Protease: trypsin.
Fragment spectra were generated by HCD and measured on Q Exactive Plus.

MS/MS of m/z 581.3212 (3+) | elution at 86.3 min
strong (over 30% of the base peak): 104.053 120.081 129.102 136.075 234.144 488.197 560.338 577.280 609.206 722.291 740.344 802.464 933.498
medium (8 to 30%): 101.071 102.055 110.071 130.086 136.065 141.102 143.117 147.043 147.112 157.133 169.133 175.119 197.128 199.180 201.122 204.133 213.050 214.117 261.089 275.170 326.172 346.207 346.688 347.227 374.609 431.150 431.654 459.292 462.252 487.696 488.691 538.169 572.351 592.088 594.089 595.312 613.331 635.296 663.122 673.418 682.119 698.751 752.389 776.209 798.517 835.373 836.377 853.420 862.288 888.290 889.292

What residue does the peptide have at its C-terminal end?
Lysine, i.e. K.

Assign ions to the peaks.
m/z 147.112: y1
m/z 204.133: y2
m/z 275.170: y3
m/z 346.207: y4
m/z 459.292: y5
m/z 560.338: y6
m/z 673.418: y7
m/z 802.464: y8
m/z 933.498: y9
m/z 214.117: b2
m/z 613.331: b7
m/z 129.102: y1-H2O
m/z 130.086: y1-NH3
m/z 595.312: b7-H2O
m/z 102.055: E immonium
m/z 104.053: M immonium

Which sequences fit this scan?
VNGLGATPVMELTIAAGK
P(correct): 0.99

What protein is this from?
3,4-dihydroxy-2-butanone kinase (AXG93_3415s1380, A0A176WEB1), residues 269 to 286.

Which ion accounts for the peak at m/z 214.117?
m/z 214.117 is assigned as b2, that is, the first 2 residues (VN), charge 1+.

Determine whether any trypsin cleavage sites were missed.
Zero.

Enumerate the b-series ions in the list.
b2 and b7.